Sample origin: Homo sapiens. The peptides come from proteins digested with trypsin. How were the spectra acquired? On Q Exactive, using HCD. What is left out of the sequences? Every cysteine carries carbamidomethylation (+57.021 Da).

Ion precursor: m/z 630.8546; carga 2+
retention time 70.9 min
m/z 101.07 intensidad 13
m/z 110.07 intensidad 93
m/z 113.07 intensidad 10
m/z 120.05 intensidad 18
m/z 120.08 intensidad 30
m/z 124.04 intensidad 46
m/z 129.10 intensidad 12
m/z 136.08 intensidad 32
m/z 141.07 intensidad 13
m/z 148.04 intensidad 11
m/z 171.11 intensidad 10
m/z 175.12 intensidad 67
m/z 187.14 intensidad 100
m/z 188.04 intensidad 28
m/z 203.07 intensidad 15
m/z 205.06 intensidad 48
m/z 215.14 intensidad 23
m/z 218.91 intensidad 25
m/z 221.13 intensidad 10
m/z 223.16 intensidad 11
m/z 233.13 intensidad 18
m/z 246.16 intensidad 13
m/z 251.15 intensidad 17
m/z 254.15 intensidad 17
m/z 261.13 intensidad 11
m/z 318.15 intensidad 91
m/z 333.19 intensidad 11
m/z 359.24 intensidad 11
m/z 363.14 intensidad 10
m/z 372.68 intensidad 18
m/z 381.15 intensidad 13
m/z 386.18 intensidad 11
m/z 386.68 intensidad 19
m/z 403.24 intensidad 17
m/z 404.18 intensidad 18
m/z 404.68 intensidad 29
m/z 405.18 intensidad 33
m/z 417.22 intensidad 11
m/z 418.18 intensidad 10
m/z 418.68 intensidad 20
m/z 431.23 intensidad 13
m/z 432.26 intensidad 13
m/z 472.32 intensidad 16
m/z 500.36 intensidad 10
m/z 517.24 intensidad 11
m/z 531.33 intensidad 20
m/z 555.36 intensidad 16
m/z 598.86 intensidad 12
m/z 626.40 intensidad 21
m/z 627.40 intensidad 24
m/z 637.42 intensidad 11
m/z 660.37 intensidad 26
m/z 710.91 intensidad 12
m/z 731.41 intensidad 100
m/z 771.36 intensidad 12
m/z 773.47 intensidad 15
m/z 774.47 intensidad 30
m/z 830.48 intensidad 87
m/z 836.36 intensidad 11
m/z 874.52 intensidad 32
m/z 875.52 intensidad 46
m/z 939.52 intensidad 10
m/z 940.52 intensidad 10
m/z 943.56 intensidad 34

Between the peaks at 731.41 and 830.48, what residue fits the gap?
Difference 99.07, in line with valine (V) (residue mass 99.07).

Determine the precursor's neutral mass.
From (m/z − 1.00728) × 2 we get 1259.695 Da.

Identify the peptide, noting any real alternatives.
LGM(+15.99)IVAEVVSAR 99%

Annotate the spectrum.
171.11 [b_2] | 175.12 [y_1] | 246.16 [y_2] | 254.15 [b_3-CH4SO] | 318.15 [b_3] | 333.19 [y_3] | 403.24 [a_4] | 417.22 [internal-GM(+15.99)IV] | 431.23 [b_4] | 432.26 [y_4] | 531.33 [y_5] | 598.86 [precursor-CH4SO++] | 660.37 [y_6] | 731.41 [y_7] | 830.48 [y_8] | 943.56 [y_9]

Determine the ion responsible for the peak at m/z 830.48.
Ion y_8 is the peak at m/z 830.48: the last 8 residues (VAEVVSAR), charge 1+.

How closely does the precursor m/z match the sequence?
The m/z should be 630.8527 in theory, so the error is +3.1 ppm.